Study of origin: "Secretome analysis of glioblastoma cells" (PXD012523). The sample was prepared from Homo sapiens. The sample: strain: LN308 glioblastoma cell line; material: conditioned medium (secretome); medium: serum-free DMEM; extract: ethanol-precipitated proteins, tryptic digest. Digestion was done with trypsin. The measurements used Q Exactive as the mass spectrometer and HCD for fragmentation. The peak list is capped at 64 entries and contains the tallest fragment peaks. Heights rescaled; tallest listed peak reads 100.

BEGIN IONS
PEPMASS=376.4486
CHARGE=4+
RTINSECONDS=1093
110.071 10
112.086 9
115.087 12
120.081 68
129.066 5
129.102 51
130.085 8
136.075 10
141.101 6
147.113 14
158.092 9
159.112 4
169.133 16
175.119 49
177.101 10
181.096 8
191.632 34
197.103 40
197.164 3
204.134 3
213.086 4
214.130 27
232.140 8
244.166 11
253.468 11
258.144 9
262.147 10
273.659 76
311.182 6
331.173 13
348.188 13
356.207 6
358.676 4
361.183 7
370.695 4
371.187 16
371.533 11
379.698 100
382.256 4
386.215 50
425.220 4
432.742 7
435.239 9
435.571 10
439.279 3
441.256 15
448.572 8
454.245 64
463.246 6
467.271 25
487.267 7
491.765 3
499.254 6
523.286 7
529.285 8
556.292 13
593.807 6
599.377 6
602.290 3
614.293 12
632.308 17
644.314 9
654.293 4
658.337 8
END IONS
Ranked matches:
1. KLEC[Carbamidomethyl]TLPDGTGRR (99%)
Molecular formula: C61H107N21O21S
Monoisotopic mass: 1501.7671 Da
Precursor error: -1.2 ppm
Matched intensity: 33%
Cleavages seen: 6 of 12
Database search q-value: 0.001
Species: Homo sapiens
Stretches of unproven order: K1-T5, G9-T10, G11-R12
Explained peaks: imm R-NH3 at 112.086 | y3+++ at 130.085 | y1-NH3 at 158.092 | y1 at 175.119 | y7+++ at 253.468 | y5++ at 273.659 | y6++ at 331.173 | y7-H2O++ at 370.695 | y7-NH3++ at 371.187 | y7++ at 379.698 | y5-NH3 at 529.285 | b5-H2O at 614.293 | b5 at 632.308 | y6-NH3 at 644.314